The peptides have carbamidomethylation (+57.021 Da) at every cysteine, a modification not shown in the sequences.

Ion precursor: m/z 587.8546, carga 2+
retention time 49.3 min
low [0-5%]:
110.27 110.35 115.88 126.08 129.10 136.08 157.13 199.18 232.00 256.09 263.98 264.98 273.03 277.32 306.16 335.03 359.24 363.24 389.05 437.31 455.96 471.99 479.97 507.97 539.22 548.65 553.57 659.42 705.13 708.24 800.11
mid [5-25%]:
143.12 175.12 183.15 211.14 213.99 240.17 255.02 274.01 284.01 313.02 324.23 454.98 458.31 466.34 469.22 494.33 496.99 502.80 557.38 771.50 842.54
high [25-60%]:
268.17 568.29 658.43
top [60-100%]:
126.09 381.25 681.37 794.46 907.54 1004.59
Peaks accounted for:
175.12	y1 +R
306.16	y2 +M
469.22	y3 +Y
568.29	y4 +V
681.37	y5 +L
794.46	y6 +I
907.54	y7 +L
1004.59	y8 +P
502.80	y8²⁺
268.17	b2 +[Acetyl]-KP
381.25	b3 +L
494.33	b4 +I
363.24	b3-H2O
143.12	a1
240.17	a2
466.34	a4
183.15	internal-PL-CO
211.14	internal-PL
324.23	internal-PLI
437.31	internal-PLIL
136.08	imm Y
Top candidate: [Acetyl]-KPLILVYMR
P(correct): 95%
Also possible: n/a
Modified residues: acetylation on the N-terminus
Formula: C56H95N13O12S
Matched intensity: 68%
Cleavages seen: 8 of 8
Source protein: Deubiquitinase OTUD6B (OTUD6B, Q8N6M0)
Protein positions: 261-269
Organism: Homo sapiens
Observed mass: 1173.695 Da

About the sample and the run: Derived from Homo sapiens. The digesting enzyme was trypsin. MS/MS fragmentation: HCD.